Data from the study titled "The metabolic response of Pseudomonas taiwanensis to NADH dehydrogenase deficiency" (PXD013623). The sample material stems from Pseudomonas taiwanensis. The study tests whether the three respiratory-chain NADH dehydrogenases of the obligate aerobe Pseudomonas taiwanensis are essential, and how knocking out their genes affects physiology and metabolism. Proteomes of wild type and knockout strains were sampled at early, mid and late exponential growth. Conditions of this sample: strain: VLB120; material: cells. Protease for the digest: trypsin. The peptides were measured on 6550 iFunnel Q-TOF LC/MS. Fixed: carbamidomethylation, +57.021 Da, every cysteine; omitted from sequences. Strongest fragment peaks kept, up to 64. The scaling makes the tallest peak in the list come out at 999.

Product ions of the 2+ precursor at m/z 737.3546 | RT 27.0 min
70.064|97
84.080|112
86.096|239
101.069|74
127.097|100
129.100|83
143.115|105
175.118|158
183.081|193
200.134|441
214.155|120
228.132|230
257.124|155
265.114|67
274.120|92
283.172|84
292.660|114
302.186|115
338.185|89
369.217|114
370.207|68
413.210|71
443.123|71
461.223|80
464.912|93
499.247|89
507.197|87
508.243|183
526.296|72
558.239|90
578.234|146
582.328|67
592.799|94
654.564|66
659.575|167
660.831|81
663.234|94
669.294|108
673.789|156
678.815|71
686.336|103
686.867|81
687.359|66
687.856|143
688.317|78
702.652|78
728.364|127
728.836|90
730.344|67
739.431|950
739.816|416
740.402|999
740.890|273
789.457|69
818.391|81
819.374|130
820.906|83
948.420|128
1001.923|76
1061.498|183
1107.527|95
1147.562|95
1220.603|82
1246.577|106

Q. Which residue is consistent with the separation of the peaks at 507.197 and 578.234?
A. The step is 71.037; alanine (A) has residue mass 71.037 and matches it.

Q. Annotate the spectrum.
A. y1 (175.118), y4 (507.197), y5 (578.234), y7 (819.374), y8 (948.420), y9 (1061.498), y11 (1246.577), b2 (228.132), b4 (413.210), b5 (526.296), precursor-NH3 2+ (728.836), Imm-L/I (86.096), Imm-Q (101.069)

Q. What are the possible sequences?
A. NIGQIEQLAGCDR
Match confidence: 99%